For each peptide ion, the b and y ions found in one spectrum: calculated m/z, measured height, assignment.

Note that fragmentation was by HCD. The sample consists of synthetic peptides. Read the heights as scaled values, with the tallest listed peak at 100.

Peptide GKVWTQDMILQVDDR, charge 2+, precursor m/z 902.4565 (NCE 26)
175.12 26 y1
186.12 59 b2
285.19 54 b3
290.15 56 y2
405.17 34 y3
471.27 48 b4
504.24 38 y4
572.32 24 b5
632.30 53 y5
700.37 21 b12++
700.38 21 b6
745.38 73 y6
760.36 9 y12++
815.40 25 b14++
815.40 25 b7
858.47 47 y7
873.95 8 y14++
989.51 58 y8
1059.53 38 b9
1104.54 60 y9
1172.61 27 b10
1232.59 61 y10
1300.67 9 b11
1333.64 100 y11
1514.77 8 b13
1519.72 54 y12
1618.79 8 y13

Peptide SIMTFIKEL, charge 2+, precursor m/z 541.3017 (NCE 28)
132.10 11 y1
201.12 90 b2
261.14 3 y2
325.20 1 y5++
332.16 11 b3
375.72 2 y6++
389.24 48 y3
433.21 8 b4
441.24 13 y7++
475.75 1 b8++
502.32 23 y4
580.28 3 b5
649.39 38 y5
693.36 4 b6
750.44 65 y6
881.48 100 y7
950.50 12 b8

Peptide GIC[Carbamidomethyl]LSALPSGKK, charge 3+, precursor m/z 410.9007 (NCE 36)
147.11 15 y1
171.11 7 b2
258.66 15 y5++
275.21 9 y2
331.14 11 b3
332.23 13 y3
419.26 31 y4
516.31 100 y5
629.40 11 y6
700.44 6 y7
787.47 25 y8
900.55 1 y9

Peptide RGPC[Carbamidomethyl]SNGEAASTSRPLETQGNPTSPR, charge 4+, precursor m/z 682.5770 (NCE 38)
175.12 7 y1
214.13 4 b2
272.17 15 y2
279.16 33 y5++
359.20 11 y3
365.16 24 b7++
429.68 8 b8++
460.25 21 y4
465.20 7 b9++
471.21 29 b4
500.72 2 b10++
544.23 3 b11++
557.30 100 y5
671.35 13 y6
672.29 16 b6
716.32 10 b14++
726.88 4 y13++
728.37 41 y7
729.31 35 b7
770.40 16 y14++
820.92 24 y15++
856.43 14 y8
858.35 63 b8
864.44 71 y16++
885.91 21 b17++
899.96 51 y17++
929.39 24 b9
935.47 38 y18++
957.47 8 y9
1000.47 16 b19++
1028.51 4 y20++
1028.98 14 b20++
1086.00 12 b21++
1296.65 7 y12

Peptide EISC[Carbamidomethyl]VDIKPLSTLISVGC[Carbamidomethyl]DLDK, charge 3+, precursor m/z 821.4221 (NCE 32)
147.11 9 y1
243.13 14 b2
262.14 8 y2
375.22 8 y3
490.25 8 y4
650.28 8 y5
704.29 9 b6
707.30 70 y6
759.40 5 y14++
806.37 25 y7
817.38 6 b7
879.99 4 y16++
893.40 100 y8
937.50 5 y17++
1006.49 43 y9
1110.57 9 y20++
1119.57 6 y10
1220.62 6 y11
1242.64 5 b11
1307.65 11 y12
1517.79 18 y14
1645.88 3 y15

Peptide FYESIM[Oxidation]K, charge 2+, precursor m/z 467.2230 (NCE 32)
147.11 15 y1
294.15 81 y2
311.14 26 b2
312.16 17 y5++
393.69 3 y6++
407.23 19 y3
440.18 2 b3
494.26 53 y4
527.21 1 b4
623.31 100 y5
786.37 51 y6

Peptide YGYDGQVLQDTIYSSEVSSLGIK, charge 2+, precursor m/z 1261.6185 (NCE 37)
147.11 37 y1
221.09 44 b2
260.20 15 y2
317.22 73 y3
384.16 23 b3
430.30 48 y4
499.18 54 b4
517.33 53 y5
604.37 100 y6
684.26 22 b6
703.43 34 y7
783.33 16 b7
832.48 26 y8
919.51 31 y9
1006.54 56 y10
1169.60 60 y11
1282.69 24 y12
1383.74 15 y13
1498.76 23 y14
1739.91 22 y16

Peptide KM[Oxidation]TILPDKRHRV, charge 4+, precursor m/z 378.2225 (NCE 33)
138.57 1 b2++
189.10 1 b3++
206.13 1 y3++
232.49 1 y5+++
274.19 1 y2
276.14 6 b2
284.18 1 y4++
303.18 9 y7+++
340.87 1 y8+++
348.22 100 y5++
377.19 8 b3
405.74 13 y6++
411.25 5 y3
412.25 1 y10+++
454.26 99 y7++
472.27 9 b8++
490.27 25 b4
510.81 11 y8++
550.32 1 b9++
567.35 1 y4
567.35 1 y9++
603.35 1 b5
810.47 1 y6